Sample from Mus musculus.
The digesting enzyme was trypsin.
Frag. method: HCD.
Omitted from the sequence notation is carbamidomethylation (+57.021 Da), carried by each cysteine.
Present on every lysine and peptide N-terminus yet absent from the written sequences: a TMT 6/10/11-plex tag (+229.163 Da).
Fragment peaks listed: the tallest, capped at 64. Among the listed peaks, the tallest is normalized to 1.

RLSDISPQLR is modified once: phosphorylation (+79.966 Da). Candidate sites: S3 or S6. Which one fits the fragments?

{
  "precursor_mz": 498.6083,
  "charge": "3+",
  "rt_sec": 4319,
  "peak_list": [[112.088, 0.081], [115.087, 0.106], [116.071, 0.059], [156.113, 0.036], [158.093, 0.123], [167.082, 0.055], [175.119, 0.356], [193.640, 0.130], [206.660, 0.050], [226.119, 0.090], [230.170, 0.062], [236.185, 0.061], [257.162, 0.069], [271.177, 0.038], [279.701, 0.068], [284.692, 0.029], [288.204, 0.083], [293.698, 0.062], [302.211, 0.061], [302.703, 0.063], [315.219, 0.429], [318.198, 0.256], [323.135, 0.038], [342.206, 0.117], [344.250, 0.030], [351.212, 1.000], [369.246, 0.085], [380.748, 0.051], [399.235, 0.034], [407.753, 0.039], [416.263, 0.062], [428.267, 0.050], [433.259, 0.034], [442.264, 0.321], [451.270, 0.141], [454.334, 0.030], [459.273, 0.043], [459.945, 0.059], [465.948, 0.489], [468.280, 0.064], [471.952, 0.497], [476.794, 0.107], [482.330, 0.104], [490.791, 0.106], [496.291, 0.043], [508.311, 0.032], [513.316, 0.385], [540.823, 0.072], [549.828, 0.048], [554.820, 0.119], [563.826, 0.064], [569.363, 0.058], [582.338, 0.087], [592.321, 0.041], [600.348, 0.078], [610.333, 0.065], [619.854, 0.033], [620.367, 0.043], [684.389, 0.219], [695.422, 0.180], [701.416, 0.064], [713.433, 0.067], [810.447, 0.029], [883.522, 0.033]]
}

b(3)^2 at 293.698, b(4)^2 at 351.212 and b(4) at 701.416: consistent with S6, not with S3. S6 is the modified position, so the peptide reads RLSDIS(ph)PQLR.

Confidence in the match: almost certain
Annotation: 351.212 b(4)^2, 465.948 prec-H3PO4^3, 513.316 y(4), 175.119 y(1), 442.264 b(6)-H3PO4^2, 684.389 b(4)-NH3, 695.422 y(6)-H3PO4, 193.640 b(1)^2, 158.093 y(1)-NH3, 554.820 b(8)-H3PO4^2, 342.206 b(4)-H2O^2, 490.791 b(7)-H3PO4^2, 482.330 b(2)-NH3, 226.119 internal PQ, 582.338 y(5)-H3PO4, 288.204 y(2), 112.088 immonium R-NH3, 257.162 y(4)^2, 701.416 b(4), 230.170 whole tag, 416.263 y(3), 293.698 b(3)^2, 569.363 b(3)-NH3, 496.291 y(4)-NH3, 407.753 b(5)^2, 271.177 y(2)-NH3, 399.235 y(3)-NH3, 883.522 b(6)-H3PO4, 284.692 b(3)-H2O^2, 810.447 y(7)-H3PO4